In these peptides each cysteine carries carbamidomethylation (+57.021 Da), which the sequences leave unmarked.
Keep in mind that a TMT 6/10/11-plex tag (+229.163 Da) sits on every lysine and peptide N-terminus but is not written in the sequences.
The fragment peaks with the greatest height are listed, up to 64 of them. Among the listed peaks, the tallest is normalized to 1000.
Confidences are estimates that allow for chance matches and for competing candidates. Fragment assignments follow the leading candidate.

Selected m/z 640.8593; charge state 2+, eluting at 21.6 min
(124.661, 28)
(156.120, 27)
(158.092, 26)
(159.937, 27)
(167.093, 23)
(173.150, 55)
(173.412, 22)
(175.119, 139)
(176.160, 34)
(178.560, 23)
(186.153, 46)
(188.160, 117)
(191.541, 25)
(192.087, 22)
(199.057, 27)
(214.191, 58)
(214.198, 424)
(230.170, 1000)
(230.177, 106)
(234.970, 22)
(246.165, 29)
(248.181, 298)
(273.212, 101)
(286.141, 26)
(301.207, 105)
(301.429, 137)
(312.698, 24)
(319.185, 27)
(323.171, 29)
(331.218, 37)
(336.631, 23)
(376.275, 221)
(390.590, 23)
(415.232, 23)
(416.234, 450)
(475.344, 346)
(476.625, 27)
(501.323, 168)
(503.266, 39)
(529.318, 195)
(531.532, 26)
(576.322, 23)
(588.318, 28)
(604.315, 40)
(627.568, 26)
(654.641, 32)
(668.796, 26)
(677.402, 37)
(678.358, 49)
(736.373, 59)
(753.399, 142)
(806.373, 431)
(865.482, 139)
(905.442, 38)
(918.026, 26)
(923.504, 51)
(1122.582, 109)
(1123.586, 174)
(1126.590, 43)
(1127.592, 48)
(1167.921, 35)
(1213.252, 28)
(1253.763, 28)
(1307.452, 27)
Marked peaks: y1 376.275, y2 475.344, y4 677.402, y6 865.482, b1 301.207, b2 416.234, b3 503.266, b4 604.315, b6 806.373, b7 905.442, a1 273.212, a4 576.322, whole tag 230.170
Interpretation: ADSTSDVK, probability 0.99
Modifications: only the fixed ones; Molecular formula: C48[13C]8H95N11[15N]2O20; Calculated monoisotopic mass: 1279.7025 Da; Error: +1.2 ppm; Matched intensity: 48%; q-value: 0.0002; Order taken from the database: S5-D6

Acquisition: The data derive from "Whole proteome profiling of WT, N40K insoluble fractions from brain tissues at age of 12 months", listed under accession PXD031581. Sampled organism(s): Mus musculus. Recorded for this sample: run type: fraction series; material: hippocampus; time: 12 months of age; extract: RIPA-insoluble fraction (8 M urea, 2% SDS); tmt mix: wild type and N40K transgenic; fraction: 25. Digestion was done with trypsin. Precursors were fragmented using HCD; instrument: Q Exactive HF.